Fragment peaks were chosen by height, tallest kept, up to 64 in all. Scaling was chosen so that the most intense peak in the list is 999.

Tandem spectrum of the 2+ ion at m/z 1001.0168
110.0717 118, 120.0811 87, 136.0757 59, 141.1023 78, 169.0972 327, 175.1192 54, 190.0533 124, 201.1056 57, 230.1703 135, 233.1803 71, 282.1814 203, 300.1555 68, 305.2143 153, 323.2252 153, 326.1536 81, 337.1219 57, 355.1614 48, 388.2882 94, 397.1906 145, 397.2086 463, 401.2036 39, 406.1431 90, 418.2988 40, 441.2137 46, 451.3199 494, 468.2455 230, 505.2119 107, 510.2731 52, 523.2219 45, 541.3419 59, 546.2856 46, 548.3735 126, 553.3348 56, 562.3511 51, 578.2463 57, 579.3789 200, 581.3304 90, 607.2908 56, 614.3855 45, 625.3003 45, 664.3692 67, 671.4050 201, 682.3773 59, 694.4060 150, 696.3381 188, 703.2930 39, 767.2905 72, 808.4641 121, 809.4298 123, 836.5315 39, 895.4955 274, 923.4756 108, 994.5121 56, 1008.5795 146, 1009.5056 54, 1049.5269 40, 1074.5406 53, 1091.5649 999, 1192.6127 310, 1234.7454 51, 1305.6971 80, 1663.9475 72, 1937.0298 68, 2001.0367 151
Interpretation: [Acetyl]-M[Oxidation]FSVEDLLISHGYK[TMTpro], probability 99%
Bonds covered: 10 of 13
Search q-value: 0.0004
From protein: Junctional protein associated with coronary artery disease isoform X1 (JCAD, A0A9F5IUJ3)
Organism: Python bivittatus
Measured neutral mass: 2000.019 Da
Order not fixed by the main ion series: S3-V4, E5-D6
Peak identities:
ion	m/z
imm(H)	110.0717
imm(F)	120.0811
imm(Y)	136.0757
b1+	190.0533
cleaved tag	305.2143
b2+	337.1219
b3-H2O+	406.1431
y1+	451.3199
b4-H2O+	505.2119
b4+	523.2219
y2+	614.3855
y3+	671.4050
b6-CH4SO+	703.2930
b6+	767.2905
y4+	808.4641
y5+	895.4955
y6+	1008.5795
y8+	1234.7454
precursor+	2001.0367

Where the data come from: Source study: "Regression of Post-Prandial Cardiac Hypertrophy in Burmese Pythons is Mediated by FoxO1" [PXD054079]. Sample from Python bivittatus. Sample conditions: material: heart ventricle tissue; mixed: pooled feeding timepoints (TMT multiplex). The proteins were cleaved with trypsin. The peptides were measured on Q Exactive HF-X. Fragment m/z values are singly charged equivalents where a charge could be assigned, and as recorded otherwise.